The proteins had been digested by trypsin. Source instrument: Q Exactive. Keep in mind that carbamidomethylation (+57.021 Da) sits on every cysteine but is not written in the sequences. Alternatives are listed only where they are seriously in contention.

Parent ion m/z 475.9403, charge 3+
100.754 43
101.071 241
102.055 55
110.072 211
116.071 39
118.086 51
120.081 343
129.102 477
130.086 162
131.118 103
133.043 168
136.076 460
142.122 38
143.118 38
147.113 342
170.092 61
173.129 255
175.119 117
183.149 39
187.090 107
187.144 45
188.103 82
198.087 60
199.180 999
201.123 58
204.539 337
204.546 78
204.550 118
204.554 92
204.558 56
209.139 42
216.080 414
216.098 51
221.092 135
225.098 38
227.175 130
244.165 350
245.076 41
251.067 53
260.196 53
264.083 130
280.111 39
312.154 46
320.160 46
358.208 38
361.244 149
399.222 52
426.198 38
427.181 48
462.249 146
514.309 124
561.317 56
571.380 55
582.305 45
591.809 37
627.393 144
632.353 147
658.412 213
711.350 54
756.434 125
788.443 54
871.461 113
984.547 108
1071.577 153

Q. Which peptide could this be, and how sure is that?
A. LIQSLDEIRNPK
Reliability: 99%

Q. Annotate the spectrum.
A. 101.07 -> Imm-Q | 102.06 -> Imm-E | 129.10 -> y1-H2O | 130.09 -> y1-NH3 | 147.11 -> y1 | 199.18 -> a2 | 227.18 -> b2 | 244.17 -> y2 | 358.21 -> y3 | 514.31 -> y4 | 591.81 -> y10-NH3^2+ | 627.39 -> y5 | 756.43 -> y6 | 871.46 -> y7 | 984.55 -> y8 | 1071.58 -> y9

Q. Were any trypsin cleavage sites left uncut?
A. 1: after R9.